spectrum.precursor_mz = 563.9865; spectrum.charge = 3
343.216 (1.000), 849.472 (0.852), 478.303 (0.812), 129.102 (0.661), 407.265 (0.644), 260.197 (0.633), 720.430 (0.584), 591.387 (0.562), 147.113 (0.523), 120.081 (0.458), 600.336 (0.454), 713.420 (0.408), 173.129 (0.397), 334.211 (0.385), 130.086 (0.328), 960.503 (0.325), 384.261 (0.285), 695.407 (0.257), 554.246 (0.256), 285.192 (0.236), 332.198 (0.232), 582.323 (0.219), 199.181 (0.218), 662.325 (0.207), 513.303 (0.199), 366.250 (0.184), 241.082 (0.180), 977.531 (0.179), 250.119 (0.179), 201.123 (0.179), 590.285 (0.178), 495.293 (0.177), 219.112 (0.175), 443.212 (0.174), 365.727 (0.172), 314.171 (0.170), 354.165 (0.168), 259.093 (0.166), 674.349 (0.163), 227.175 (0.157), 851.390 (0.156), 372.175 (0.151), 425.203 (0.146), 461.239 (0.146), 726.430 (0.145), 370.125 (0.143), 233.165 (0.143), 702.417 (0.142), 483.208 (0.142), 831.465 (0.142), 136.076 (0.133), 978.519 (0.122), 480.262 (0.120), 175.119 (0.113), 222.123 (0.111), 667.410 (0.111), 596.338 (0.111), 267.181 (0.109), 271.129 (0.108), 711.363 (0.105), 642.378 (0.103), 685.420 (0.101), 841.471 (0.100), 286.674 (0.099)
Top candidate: RKVESLQEEIAFLK
Est. probability: 90%
Calculated monoisotopic mass: 1688.9461 Da
Mass error: -5.0 ppm
Cleavages seen: 8 of 13
Protein: Vimentin (VIM, P08670)
Protein positions: 222-235
Organism: Homo sapiens
Order not shown by the fragments: R1-L6
Peak annotations: [(147.11, "y1+"), (260.20, "y2+"), (407.27, "y3+"), (478.30, "y4+"), (591.39, "y5+"), (720.43, "y6+"), (849.47, "y7+"), (977.53, "y8+"), (129.10, "y1-H2O+"), (130.09, "y1-NH3+"), (702.42, "y6-H2O+"), (831.47, "y7-H2O+"), (960.50, "y8-NH3+"), (480.26, "y8-H2O++"), (173.13, "SL-CO internal"), (201.12, "SL internal"), (219.11, "AF internal"), (241.08, "EE-H2O internal"), (259.09, "EE internal"), (314.17, "EIA internal"), (332.20, "IAF internal"), (354.17, "EEI-H2O internal"), (372.18, "EEI internal"), (443.21, "EEIA internal"), (461.24, "EIAF internal"), (120.08, "imm(F)")]

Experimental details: Sample species: Homo sapiens. Conditions of this sample: clinical group: histologically normal; time: adult; material: spinal cord; extract: basic reversed-phase peptide fractionation; method: basic reversed-phase fractionation, LTQ Orbitrap Elite; fraction: 11. Fragment ions were generated by HCD.